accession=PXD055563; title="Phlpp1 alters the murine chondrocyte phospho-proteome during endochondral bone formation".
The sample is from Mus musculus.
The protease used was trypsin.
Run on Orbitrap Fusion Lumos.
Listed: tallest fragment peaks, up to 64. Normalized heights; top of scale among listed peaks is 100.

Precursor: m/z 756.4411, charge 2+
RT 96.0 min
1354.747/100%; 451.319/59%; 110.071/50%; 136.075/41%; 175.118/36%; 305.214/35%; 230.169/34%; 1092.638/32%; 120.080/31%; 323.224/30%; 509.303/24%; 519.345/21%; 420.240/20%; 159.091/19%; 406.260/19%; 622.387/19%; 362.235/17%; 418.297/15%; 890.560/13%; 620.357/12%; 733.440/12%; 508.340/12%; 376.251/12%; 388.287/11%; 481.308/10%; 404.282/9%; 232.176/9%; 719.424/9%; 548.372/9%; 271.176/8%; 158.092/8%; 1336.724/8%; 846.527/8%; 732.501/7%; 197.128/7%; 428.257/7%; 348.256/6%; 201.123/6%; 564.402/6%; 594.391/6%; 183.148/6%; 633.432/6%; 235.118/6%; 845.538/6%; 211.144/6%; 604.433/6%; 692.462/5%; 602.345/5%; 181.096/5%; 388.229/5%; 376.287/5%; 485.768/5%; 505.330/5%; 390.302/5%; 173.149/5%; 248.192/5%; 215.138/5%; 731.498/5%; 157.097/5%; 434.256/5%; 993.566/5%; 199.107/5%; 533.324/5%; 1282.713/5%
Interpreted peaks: 175.118 [y1]; 993.566 [y8]; 1092.638 [y9]; 420.240 [b1]; 620.357 [b3]; 733.440 [b4]; 846.527 [b5]; 158.092 [y1-NH3]; 271.176 [y2-NH3]; 602.345 [b3-H2O]; 136.075 [Y immonium]; 305.214 [tag ion]
Peptide call: [TMTpro]-DVTLLYSQLR (0.99)
Calculated mass: 1510.8680 Da; Mass error: -0.2 ppm; Matched intensity: 24%; Protein: tRNA (cytidine(32)/guanosine(34)-2'-O)-methyltransferase (Ftsj1, Q8CBC7); Position in protein: 162-171; Neutral mass: 1510.868 Da; Order not fixed by the main ion series: Y6-L9